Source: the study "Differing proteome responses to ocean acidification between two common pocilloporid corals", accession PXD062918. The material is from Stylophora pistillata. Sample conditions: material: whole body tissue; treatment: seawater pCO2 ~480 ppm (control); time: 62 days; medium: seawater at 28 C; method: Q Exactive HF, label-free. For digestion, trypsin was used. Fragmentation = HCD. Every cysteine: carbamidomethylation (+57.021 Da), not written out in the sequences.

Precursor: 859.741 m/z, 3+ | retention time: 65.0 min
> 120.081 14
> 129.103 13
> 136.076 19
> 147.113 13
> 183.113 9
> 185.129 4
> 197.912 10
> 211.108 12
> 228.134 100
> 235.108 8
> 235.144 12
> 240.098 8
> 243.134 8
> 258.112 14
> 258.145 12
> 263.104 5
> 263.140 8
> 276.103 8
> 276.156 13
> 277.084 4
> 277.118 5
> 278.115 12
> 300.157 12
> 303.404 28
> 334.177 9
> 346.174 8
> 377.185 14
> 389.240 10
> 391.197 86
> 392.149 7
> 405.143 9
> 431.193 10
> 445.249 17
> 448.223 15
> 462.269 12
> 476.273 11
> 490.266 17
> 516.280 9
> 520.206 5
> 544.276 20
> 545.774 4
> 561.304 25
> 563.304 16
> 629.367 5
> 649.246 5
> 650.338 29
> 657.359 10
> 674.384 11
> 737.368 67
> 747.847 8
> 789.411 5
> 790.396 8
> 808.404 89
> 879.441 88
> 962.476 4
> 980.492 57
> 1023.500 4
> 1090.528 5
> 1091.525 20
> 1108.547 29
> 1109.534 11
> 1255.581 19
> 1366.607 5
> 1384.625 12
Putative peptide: LNYVALDFEQEM(+15.99)QTAASSSSLEK
Estimated probability: 99%
Intensity explained: 86%; Bond coverage: 19 of 22; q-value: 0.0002; Measured neutral mass: 2576.201 Da; Stretches of unproven order: L1-N2, F8-Q10
Ions assigned:
228.134	b2
808.404	y8
879.441	y9
391.197	b3
737.368	y7
980.492	y10
650.338	y6
1108.547	y11
561.304	b5
1091.525	y11-NH3
544.276	b5-NH3
1255.581	y12
136.076	Imm-Y
490.266	b4
563.304	y5
120.081	Imm-F
377.185	internal NYV
276.156	y2
129.103	y1-H2O
147.113	y1
300.157	internal ALD
211.108	b2-NH3
462.269	a4
235.144	internal YV-CO
278.115	internal NY
1384.625	y13
258.145	y2-H2O
476.273	y4
674.384	b6
657.359	b6-NH3
389.240	y3
334.177	internal YVA
405.143	internal QEM(+15.99)
747.847	y14-H2O++
243.134	internal LE
263.140	internal YV
790.396	y8-H2O
276.103	internal M(+15.99)Q
235.108	internal DF-CO
1090.528	y11-H2O
1366.607	y13-H2O
789.411	b7
263.104	internal DF
520.206	internal DFEQ
277.118	internal FE
277.084	internal EM(+15.99)
545.774	y11-H2O++
185.129	internal AL
962.476	y10-H2O